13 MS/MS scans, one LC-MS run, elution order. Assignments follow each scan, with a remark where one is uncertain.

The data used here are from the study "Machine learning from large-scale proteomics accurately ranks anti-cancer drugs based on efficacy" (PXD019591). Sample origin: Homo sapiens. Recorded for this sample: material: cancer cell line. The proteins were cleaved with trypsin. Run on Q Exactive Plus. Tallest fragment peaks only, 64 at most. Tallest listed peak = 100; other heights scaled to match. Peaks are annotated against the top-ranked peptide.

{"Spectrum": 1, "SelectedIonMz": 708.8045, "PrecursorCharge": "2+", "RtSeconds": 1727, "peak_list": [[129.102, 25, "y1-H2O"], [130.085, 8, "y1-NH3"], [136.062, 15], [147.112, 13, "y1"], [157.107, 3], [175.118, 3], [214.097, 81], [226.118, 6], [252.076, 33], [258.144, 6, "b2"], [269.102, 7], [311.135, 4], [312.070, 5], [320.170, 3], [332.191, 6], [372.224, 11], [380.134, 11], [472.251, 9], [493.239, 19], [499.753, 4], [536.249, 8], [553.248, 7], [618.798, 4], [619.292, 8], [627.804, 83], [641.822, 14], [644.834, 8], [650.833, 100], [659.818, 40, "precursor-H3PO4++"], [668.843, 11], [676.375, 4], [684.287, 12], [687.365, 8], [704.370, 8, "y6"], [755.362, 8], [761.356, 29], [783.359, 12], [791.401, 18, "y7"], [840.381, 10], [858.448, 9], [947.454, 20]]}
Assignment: KES[+79.9663]NSSSNQLDK [0.35]; alternatively KESNS[+79.9663]SSNQLDK [0.25]; alternatively KESNSS[+79.9663]SNQLDK [0.05]
Measured neutral mass: 1415.594 Da

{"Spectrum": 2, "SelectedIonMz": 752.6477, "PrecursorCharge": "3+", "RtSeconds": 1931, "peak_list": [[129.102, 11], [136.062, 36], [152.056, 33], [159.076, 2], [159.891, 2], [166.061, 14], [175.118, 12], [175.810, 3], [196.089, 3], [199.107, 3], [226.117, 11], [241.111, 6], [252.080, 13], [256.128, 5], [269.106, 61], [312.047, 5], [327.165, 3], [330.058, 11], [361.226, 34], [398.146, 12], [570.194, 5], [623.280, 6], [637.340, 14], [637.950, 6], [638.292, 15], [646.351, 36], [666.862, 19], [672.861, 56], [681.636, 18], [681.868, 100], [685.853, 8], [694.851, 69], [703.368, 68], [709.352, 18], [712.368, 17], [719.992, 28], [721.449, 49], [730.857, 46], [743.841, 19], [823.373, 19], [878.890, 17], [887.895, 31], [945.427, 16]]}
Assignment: not identified
Measured neutral mass: 2254.921 Da

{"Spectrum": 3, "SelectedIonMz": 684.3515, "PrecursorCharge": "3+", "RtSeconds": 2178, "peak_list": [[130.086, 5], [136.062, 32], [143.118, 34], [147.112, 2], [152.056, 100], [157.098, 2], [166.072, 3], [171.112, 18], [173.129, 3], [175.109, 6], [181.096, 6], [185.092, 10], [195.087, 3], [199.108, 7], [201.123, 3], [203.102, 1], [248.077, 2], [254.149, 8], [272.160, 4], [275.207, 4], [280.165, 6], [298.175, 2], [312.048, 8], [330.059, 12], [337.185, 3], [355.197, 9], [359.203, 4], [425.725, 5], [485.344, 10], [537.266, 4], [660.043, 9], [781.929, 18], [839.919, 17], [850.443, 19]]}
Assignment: no confident match
Measured neutral mass: 2050.033 Da

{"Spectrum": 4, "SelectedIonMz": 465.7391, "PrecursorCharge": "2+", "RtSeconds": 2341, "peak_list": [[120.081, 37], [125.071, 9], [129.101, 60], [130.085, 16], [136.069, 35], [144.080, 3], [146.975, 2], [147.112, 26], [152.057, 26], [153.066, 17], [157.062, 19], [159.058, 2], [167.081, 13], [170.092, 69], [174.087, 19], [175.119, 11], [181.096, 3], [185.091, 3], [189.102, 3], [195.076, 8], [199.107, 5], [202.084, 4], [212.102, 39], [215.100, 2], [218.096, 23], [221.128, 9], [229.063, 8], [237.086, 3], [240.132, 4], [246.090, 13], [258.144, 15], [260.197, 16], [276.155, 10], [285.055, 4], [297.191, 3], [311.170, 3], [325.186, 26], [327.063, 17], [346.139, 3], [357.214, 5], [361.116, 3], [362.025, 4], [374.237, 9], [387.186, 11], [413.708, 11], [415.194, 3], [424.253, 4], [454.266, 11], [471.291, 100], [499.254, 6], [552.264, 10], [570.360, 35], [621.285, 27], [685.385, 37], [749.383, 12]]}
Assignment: no peptide assigned
Measured neutral mass: 929.464 Da

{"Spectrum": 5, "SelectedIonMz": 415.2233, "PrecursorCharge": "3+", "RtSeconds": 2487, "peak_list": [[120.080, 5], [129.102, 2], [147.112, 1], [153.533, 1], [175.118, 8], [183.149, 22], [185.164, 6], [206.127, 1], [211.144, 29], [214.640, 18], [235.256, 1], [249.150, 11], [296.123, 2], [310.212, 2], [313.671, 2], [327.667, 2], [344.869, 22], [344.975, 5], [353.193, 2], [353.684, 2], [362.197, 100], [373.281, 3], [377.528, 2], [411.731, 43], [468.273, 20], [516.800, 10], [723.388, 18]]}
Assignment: no confident match
Measured neutral mass: 1242.648 Da

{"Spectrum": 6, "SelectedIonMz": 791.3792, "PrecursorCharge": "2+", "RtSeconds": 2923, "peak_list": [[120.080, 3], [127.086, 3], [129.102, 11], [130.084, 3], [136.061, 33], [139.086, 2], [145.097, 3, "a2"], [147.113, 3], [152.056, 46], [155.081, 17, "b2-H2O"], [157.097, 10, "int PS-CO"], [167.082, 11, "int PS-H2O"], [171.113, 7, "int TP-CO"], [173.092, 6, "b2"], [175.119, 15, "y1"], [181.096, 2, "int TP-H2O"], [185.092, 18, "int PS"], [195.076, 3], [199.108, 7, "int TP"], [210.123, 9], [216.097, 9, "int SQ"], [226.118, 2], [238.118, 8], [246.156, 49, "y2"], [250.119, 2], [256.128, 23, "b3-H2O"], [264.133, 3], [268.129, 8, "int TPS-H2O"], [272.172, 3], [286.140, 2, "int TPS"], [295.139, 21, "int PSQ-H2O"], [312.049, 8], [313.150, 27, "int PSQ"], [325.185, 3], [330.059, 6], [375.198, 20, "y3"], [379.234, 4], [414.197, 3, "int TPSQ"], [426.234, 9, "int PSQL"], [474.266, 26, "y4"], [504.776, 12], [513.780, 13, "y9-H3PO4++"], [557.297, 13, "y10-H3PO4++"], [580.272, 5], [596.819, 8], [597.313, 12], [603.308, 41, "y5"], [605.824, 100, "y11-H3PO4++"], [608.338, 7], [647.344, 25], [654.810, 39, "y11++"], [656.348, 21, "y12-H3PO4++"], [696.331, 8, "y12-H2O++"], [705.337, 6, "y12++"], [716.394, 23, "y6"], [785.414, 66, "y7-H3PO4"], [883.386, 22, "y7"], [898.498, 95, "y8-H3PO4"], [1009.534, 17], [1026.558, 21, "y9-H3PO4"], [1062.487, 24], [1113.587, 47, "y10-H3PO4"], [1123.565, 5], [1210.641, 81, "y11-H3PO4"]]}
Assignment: ATTPSQLS[+79.9663]IEVEAR [0.99]
Calculated mass: 1580.7447 Da
Cleavages seen: 9 of 13
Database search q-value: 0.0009
Organism: Homo sapiens
Measured neutral mass: 1580.744 Da
Residues whose order the peaks leave open: A1-T2, P4-L7

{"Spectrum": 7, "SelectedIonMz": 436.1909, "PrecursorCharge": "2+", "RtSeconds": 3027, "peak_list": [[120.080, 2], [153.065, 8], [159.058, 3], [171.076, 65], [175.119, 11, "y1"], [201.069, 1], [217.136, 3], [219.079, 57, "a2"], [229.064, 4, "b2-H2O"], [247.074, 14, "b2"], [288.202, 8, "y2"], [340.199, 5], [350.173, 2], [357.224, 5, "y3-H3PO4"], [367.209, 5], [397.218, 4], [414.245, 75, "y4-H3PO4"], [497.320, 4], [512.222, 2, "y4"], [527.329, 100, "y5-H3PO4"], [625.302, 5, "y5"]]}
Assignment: DMLGS[+79.9663]LR [0.95]
Calculated mass: 870.3671 Da
Cleavages seen: 4 of 6
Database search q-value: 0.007
Organism: Homo sapiens
Measured neutral mass: 870.367 Da
Residues whose order the peaks leave open: D1-M2, G4-S5

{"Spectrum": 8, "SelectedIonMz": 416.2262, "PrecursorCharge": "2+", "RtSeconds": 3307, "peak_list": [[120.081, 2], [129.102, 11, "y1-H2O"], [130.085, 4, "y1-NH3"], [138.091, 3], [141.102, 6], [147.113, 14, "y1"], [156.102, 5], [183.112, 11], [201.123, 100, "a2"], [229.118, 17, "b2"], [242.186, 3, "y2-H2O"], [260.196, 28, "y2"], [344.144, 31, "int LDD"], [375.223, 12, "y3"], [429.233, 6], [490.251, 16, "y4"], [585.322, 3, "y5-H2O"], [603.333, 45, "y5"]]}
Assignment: DLLDDLK [0.70]; alternatively DLIDDLK [0.20]
Measured neutral mass: 830.438 Da

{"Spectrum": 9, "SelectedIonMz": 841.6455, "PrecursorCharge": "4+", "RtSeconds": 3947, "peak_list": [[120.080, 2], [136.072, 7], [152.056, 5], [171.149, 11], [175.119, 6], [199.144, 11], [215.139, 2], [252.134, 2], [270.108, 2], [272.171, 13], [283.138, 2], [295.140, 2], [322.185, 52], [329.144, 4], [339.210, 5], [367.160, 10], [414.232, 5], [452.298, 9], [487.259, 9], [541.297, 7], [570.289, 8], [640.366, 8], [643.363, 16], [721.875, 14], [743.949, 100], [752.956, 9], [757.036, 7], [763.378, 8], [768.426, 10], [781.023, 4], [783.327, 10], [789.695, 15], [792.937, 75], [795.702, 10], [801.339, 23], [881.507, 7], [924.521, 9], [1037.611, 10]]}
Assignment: unassigned
Measured neutral mass: 3362.553 Da

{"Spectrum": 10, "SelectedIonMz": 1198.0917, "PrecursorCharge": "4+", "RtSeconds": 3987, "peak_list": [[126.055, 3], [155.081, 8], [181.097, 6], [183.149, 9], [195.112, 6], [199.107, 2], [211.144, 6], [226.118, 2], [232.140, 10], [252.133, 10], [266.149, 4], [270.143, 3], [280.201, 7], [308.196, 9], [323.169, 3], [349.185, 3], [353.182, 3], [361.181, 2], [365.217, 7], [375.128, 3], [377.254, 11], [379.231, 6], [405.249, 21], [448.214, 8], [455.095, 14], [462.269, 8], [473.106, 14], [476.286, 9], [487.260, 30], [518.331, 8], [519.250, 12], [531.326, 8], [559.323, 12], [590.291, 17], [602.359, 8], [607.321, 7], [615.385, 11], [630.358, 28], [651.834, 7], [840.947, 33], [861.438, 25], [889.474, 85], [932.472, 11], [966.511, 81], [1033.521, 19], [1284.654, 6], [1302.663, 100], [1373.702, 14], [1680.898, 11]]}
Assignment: no reliable match
Measured neutral mass: 4788.338 Da

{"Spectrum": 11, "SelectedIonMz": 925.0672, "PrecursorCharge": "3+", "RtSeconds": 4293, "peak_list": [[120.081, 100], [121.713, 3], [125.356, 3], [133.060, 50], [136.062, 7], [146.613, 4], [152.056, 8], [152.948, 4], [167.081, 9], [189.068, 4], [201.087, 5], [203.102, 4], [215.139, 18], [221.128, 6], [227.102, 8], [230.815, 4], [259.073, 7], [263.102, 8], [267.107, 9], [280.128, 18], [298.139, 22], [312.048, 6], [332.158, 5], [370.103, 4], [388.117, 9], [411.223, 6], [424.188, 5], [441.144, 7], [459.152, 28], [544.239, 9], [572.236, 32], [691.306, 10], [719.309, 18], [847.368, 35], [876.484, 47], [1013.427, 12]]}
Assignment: no reliable match
Measured neutral mass: 2772.180 Da

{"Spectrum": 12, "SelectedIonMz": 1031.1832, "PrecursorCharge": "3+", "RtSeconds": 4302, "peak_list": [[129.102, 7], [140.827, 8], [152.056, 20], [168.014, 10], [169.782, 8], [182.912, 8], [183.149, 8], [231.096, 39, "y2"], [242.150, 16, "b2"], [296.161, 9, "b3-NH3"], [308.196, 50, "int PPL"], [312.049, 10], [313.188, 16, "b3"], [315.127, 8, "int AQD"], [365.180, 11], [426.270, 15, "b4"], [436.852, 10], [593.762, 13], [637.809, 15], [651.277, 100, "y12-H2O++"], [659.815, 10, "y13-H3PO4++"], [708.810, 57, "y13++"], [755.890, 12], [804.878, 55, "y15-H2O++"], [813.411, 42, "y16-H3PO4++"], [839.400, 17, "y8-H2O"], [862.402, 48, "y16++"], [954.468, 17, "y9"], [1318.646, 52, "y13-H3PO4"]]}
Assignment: LQALLQDLSEVSAPPLPPTS[+79.9663]PGRDVAQDP [0.75]; alternatively LQALLQDLSEVSAPPLPPT[+79.9663]SPGRDVAQDP [0.15]
Organism: Homo sapiens
Measured neutral mass: 3090.528 Da

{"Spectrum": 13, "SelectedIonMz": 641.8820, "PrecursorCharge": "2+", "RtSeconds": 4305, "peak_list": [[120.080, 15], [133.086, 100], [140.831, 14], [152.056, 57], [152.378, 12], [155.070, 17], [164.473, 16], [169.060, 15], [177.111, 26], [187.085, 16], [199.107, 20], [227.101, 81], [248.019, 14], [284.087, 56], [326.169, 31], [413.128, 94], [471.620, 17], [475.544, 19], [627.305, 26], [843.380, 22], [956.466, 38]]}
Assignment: no peptide assigned
Measured neutral mass: 1281.749 Da